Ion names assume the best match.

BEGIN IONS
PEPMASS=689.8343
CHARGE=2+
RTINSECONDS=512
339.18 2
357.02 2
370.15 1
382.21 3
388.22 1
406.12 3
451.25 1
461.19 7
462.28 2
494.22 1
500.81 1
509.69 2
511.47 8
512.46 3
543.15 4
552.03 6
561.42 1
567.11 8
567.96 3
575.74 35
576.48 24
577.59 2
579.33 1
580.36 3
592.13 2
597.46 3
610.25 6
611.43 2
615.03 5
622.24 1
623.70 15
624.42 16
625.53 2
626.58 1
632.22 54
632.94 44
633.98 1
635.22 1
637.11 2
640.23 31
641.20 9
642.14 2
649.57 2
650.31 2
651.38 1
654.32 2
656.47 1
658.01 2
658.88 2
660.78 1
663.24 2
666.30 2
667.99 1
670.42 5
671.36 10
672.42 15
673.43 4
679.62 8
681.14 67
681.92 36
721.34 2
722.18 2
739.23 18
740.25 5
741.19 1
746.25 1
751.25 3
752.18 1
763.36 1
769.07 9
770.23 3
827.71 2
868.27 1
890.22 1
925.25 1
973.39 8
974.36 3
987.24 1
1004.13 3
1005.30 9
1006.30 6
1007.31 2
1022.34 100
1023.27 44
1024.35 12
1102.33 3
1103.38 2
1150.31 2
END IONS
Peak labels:
m/z 406.12: y4
m/z 543.15: y5 +H
m/z 640.23: y6 +P
m/z 769.07: y7 +E
m/z 1022.34: y10 +PGV
m/z 1150.31: y11 +K
m/z 575.74: y11^2
m/z 632.22: y12^2 +I
m/z 357.02: b3 +DIK
m/z 610.25: b6 +PGV
m/z 739.23: b7 +E
m/z 973.39: b9 +PH
m/z 1102.33: b10 +E
m/z 751.25: y7-H2O
m/z 1005.30: y10-NH3
m/z 721.34: b7-H2O
m/z 681.14: precursor-H2O^2
m/z 611.43: b6 13C
m/z 641.20: y6 13C
m/z 740.25: b7 13C
m/z 770.23: y7 13C
m/z 974.36: b9 13C
m/z 1006.30: y10-NH3 13C
m/z 1023.27: y10 13C
m/z 1103.38: b10 13C
Putative peptide: DIKPGVEPHEGSN
Probability correct: 0.99
Mods: none; Formula: C58H91N17O22; Precursor error: +1.2 ppm; Backbone bonds with an ion: 8 of 12; Protein match: Glutathione hydrolase proenzyme (Rpic_4299, B2UIJ4); Position in protein: 364-376; Measured neutral mass: 1377.654 Da

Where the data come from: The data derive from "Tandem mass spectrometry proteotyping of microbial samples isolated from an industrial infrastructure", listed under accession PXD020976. Digested with trypsin. MS/MS acquired on LTQ Orbitrap. The fragment scans are low resolution (about ±0.5 m/z).